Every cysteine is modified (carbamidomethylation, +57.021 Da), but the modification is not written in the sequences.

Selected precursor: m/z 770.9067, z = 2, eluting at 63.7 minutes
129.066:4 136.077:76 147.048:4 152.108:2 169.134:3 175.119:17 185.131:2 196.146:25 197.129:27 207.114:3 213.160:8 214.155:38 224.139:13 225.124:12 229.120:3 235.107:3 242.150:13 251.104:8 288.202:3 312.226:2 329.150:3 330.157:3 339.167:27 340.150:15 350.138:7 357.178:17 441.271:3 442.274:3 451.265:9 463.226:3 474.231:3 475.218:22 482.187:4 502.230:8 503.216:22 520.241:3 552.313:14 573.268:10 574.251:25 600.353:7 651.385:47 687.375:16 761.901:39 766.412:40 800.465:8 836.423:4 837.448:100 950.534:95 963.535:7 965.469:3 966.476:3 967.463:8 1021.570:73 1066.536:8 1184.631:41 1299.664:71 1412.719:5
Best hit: QLDYALADVTYLR
Probability: 0.99
Chemical formula: C70H109N17O22
Monoisotopic mass: 1539.7933 Da
Mass error: +3.6 ppm
Bond coverage: 11 of 12
Organism: Brucella abortus
Neutral mass: 1539.799 Da
Residues the ladder does not order: Q1-L2
Explained peaks:
837.448  y7
950.534  y8
136.077  Y immonium
1021.570  y9
1299.664  y11
651.385  y5
1184.631  y10
766.412  y6
761.901  precursor-18^2+
214.155  a2
339.167  b3-18
574.251  b5-17
503.216  b4-17
175.119  y1
357.178  b3
340.150  b3-17
552.313  y4
242.150  b2
224.139  b2-18
225.124  b2-17
573.268  b5-18
451.265  y3
502.230  b4-18
350.138  internal-DYA
520.241  b4
229.120  internal-LD
207.114  internal-YA-28
288.202  y2
235.107  internal-YA
185.131  internal-AL

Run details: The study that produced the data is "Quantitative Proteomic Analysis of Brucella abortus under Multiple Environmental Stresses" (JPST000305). The specimen is from Brucella abortus. The protease here was trypsin. Instrument = Q Exactive.